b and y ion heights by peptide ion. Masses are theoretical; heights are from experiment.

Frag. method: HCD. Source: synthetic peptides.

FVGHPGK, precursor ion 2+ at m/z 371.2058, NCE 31
m=594.336 h=23 y6
m=495.267 h=43 y5
m=441.224 h=3 b4
m=438.246 h=3 y4
m=304.166 h=1 b3
m=301.187 h=100 y3
m=297.672 h=2 y6 2+
m=248.137 h=2 y5 2+
m=247.144 h=4 b2
m=219.627 h=1 y4 2+
m=204.134 h=9 y2
m=147.113 h=7 y1

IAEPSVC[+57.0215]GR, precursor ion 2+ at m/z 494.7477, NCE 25
m=875.404 h=14 y8
m=804.367 h=21 y7
m=757.355 h=1 b7
m=675.324 h=100 y6
m=597.324 h=1 b6
m=578.271 h=8 y5
m=498.256 h=1 b5
m=491.239 h=3 y4
m=438.206 h=1 y8 2+
m=411.224 h=1 b4
m=402.687 h=9 y7 2+
m=392.171 h=17 y3
m=338.166 h=49 y6 2+
m=314.171 h=26 b3
m=289.639 h=4 y5 2+
m=246.123 h=1 y4 2+
m=232.140 h=7 y2
m=185.128 h=52 b2
m=175.119 h=1 y1

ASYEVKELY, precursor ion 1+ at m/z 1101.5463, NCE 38
m=807.388 h=33 b7
m=678.346 h=2 b6
m=552.303 h=16 y4
m=550.251 h=10 b5
m=451.182 h=100 b4
m=322.140 h=46 b3
m=295.165 h=10 y2
m=182.081 h=13 y1
m=159.076 h=13 b2

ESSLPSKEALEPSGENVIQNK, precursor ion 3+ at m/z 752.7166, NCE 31
m=1527.765 h=2 y14
m=1398.722 h=3 y13
m=1327.685 h=3 y12
m=1214.601 h=10 y11
m=1171.584 h=16 b11
m=1085.559 h=100 y10
m=1042.542 h=13 b10
m=1020.534 h=2 y19 2+
m=998.497 h=6 b19 2+
m=988.506 h=33 y9
m=929.457 h=21 b9
m=920.476 h=18 y17 2+
m=901.474 h=29 y8
m=871.950 h=2 y16 2+
m=858.420 h=6 b8
m=844.452 h=7 y7
m=828.434 h=3 y15 2+
m=729.378 h=3 b7
m=715.410 h=20 y6
m=634.822 h=1 b12 2+
m=601.367 h=12 y5
m=586.296 h=1 b11 2+
m=543.283 h=95 y10 2+
m=502.298 h=41 y4
m=465.232 h=1 b9 2+
m=451.241 h=1 y8 2+
m=417.198 h=5 b4
m=389.214 h=32 y3
m=304.114 h=22 b3
m=261.156 h=28 y2
m=217.082 h=8 b2
m=147.113 h=6 y1

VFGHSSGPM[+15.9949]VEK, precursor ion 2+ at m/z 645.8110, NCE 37
m=1044.478 h=26 y10
m=987.456 h=17 y9
m=916.398 h=25 b9
m=850.398 h=100 y8
m=769.363 h=12 b8
m=763.365 h=45 y7
m=676.333 h=30 y6
m=672.310 h=49 b7
m=619.312 h=24 y5
m=596.277 h=30 y11 2+
m=528.257 h=17 b5
m=522.743 h=20 y10 2+
m=494.232 h=53 y9 2+
m=458.703 h=18 b9 2+
m=441.224 h=35 b4
m=385.185 h=28 b8 2+
m=375.224 h=30 y3
m=304.166 h=12 b3
m=276.155 h=59 y2
m=247.144 h=26 b2
m=147.113 h=98 y1